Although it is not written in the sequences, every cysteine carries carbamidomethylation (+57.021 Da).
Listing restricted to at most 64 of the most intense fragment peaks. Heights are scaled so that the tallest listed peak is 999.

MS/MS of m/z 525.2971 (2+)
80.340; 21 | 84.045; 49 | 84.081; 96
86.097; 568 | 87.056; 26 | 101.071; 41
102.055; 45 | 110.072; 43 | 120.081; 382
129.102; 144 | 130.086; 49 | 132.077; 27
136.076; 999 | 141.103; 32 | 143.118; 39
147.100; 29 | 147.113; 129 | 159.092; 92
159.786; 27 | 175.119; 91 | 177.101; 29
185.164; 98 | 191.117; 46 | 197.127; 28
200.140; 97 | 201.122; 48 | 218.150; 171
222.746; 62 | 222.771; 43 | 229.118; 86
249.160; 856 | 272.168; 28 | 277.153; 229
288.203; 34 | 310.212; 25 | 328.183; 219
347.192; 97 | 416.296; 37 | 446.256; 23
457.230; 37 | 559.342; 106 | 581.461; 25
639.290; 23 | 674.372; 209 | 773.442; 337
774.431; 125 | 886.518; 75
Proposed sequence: YLVDLVEAK
Conf.: 0.99
Lower-ranked matches: none
Monoisotopic mass: 1048.5805 Da; Error: -0.8 ppm; Explained intensity: 73%; Precursor neutral mass: 1048.580 Da
Peak annotations:
y1 147.113
y2 218.150
y3 347.192
y4 446.256
y5 559.342
y6 674.372
y7 773.442
y8 886.518
b2 277.153
y1-H2O 129.102
y1-NH3 130.086
y2-H2O 200.140
y2-NH3 201.122
a2 249.160
int(DL) 229.118
int(DLVE) 457.230
Imm-E-H2O 84.045
Imm-K-NH3 84.081
Imm-L/I 86.097
Imm-E 102.055
Imm-Y 136.076

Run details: Organism: Verticillium dahliae JR2. Recorded for this sample: strain: JR2; material: mycelium; medium: simulated xylem medium; time: 2 days; extract: GFP pull-down eluate. Proteolysis was carried out with trypsin. The mass spectrometer used for acquisition was Q Exactive HF. Fragment m/z values are singly charged equivalents where a charge could be assigned, and as recorded otherwise.